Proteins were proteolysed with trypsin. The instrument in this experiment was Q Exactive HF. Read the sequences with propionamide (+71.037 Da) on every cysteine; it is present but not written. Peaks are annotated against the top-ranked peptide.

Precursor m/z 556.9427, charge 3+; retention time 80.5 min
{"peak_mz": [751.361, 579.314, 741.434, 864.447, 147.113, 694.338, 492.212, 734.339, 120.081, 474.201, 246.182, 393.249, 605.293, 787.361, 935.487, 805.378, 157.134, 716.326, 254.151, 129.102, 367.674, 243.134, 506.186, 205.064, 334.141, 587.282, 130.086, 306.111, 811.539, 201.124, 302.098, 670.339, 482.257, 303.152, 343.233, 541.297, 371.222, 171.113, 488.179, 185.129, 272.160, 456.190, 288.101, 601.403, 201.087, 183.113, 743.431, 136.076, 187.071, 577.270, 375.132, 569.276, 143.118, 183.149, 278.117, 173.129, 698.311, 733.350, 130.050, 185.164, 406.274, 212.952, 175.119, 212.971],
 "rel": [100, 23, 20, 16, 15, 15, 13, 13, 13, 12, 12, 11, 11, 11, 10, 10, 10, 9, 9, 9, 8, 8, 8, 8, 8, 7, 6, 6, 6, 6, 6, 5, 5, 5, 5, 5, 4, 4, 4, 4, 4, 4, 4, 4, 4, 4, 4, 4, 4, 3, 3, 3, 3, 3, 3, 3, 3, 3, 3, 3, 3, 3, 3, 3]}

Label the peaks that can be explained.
[(147.113, "y1 +K"), (246.182, "y2 +V"), (393.249, "y3 +F"), (579.314, "y5 +GE"), (694.338, "y6 +D"), (751.361, "y7 +G"), (864.447, "y8 +L"), (935.487, "y9 +A"), (205.064, "b2 +M(+15.99)G"), (306.111, "b3 +T"), (492.212, "b5 +SV"), (605.293, "b6 +L"), (734.339, "b7 +E"), (805.378, "b8 +A"), (129.102, "y1-H2O"), (130.086, "y1-NH3"), (733.350, "y7-H2O"), (367.674, "y7-NH3 2+"), (288.101, "b3-H2O"), (375.132, "b4-H2O"), (474.201, "b5-H2O"), (541.297, "b6-CH4SO"), (587.282, "b6-H2O"), (670.339, "b7-CH4SO"), (716.326, "b7-H2O"), (787.361, "b8-H2O"), (278.117, "a3"), (143.118, "internal LG-CO"), (157.134, "internal AL-CO"), (171.113, "internal LG"), (185.129, "internal AL"), (187.071, "internal GE"), (201.087, "internal EA"), (243.134, "internal LE"), (302.098, "internal DGE"), (334.141, "internal GEF"), (120.081, "imm(F)")]

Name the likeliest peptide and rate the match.
M(+15.99)GTSVLEALGDGEFVK
Match confidence: secure

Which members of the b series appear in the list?
b2, b3, b5, b6, b7 and b8.

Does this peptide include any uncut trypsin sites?
No missed cleavages.

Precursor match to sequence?
From the calculated m/z, 556.9432, an error of -0.8 ppm follows.